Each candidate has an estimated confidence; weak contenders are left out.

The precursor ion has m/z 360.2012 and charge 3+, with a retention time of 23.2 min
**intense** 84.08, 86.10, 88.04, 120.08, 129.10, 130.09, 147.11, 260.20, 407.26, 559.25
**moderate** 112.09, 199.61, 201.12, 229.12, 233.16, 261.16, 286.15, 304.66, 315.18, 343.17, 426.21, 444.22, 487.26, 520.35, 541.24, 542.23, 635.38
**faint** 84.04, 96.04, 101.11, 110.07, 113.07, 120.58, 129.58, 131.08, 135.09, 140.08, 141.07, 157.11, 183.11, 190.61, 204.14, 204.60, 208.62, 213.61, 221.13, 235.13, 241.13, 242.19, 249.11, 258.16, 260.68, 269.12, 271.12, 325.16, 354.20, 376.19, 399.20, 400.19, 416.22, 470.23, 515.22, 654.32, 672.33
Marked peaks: {"147.11": "y1", "260.20": "y2", "407.26": "y3", "204.14": "y3^2", "520.35": "y4", "260.68": "y4^2", "635.38": "y5", "286.15": "b2", "343.17": "b3", "444.22": "b4", "559.25": "b5", "672.33": "b6", "129.10": "y1-H2O", "130.09": "y1-NH3", "242.19": "y2-H2O", "269.12": "b2-NH3", "325.16": "b3-H2O", "426.21": "b4-H2O", "213.61": "b4-H2O^2", "541.24": "b5-H2O", "271.12": "b5-H2O^2", "654.32": "b6-H2O", "258.16": "a2", "315.18": "a3", "416.22": "a4", "354.20": "prec-H2O^3", "201.12": "internal DL-CO", "229.12": "internal DL", "233.16": "internal LF-CO", "261.16": "internal LF", "376.19": "internal DLF", "84.04": "imm(E-H2O)", "84.08": "imm(K-NH3)", "86.10": "imm(L/I)", "88.04": "imm(D)", "101.11": "imm(K)", "112.09": "imm(R-NH3)", "120.08": "imm(F)"}
Ranking:
  REGTDLFLK (prob. 99%)
Elemental formula: C48H79N13O15 | Error: -0.1 ppm | Explained intensity: 87% | Measured neutral mass: 1077.582 Da

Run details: Experimental condition: method: data-dependent acquisition. Enzyme used for proteolysis: trypsin. Fragmented using HCD.